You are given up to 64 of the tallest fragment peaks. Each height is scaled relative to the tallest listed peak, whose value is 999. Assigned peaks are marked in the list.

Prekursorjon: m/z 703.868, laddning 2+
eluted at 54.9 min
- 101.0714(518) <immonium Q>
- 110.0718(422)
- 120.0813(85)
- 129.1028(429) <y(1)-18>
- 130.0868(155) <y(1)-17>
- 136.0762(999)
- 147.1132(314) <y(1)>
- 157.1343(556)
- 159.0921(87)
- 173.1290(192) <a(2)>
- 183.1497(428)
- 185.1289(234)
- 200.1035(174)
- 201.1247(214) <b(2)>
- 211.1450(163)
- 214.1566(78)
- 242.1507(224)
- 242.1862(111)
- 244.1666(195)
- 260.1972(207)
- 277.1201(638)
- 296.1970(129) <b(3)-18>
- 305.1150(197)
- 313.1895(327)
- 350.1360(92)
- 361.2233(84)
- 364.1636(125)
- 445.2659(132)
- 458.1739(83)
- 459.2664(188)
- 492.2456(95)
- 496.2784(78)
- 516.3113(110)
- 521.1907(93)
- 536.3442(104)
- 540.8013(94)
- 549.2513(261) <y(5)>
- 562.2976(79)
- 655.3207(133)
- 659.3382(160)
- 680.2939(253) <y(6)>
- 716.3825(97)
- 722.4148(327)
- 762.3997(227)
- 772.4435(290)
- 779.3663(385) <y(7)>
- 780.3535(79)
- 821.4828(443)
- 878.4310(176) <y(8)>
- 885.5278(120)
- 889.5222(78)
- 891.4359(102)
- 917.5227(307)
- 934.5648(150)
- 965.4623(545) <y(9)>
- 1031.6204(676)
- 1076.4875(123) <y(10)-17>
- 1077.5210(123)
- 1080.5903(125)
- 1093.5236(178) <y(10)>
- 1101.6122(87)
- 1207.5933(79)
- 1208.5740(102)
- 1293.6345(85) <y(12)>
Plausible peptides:
* LSLQSVVMGSEEK - confident, 99%
Monoisotopic mass: 1405.7123 Da
Explained intensity: 28%
Backbone bonds with an ion: 9 of 12
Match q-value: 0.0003
Order not fixed by the main ion series: G9-E12

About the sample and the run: The biological source of the sample is Saccharomyces cerevisiae. The sample: material: mitochondria; genotype: wild type; method: Orbitrap Exploris 480, DDA positive mode. Enzymatic digestion was performed using trypsin. For these spectra the fragmentation method was HCD.